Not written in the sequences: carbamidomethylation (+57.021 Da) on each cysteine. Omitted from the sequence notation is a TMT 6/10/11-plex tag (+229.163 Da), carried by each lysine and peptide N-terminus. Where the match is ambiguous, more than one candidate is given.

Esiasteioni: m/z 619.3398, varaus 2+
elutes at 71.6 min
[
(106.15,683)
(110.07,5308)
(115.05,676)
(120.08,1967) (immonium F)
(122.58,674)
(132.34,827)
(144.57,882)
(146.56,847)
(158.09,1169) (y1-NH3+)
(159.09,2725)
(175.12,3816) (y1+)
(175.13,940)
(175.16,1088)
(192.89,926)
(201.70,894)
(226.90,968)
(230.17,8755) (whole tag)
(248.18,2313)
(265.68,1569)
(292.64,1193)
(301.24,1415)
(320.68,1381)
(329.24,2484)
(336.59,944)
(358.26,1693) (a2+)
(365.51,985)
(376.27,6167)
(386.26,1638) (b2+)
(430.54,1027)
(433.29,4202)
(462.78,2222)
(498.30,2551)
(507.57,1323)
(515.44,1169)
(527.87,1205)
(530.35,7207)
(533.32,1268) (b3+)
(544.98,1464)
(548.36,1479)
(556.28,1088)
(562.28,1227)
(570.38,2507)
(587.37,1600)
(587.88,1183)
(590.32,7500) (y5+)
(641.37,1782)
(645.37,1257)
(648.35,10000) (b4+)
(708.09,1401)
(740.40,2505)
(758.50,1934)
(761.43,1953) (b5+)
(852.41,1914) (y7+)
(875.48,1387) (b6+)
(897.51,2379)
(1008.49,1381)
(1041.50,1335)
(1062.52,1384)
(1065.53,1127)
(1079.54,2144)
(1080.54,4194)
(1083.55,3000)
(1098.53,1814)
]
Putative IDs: {"GVFDLNSTR": 0.98}
Mods: only the fixed ones
Calculated monoisotopic mass: 1236.6665 Da
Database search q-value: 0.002
Order not fixed by the main ion series: G1-V2, S7-T8

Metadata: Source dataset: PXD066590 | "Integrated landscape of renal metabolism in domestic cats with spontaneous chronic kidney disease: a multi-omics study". Sample source (organism): Felis catus. Protease for the digest: trypsin. Source instrument: Orbitrap Fusion Lumos.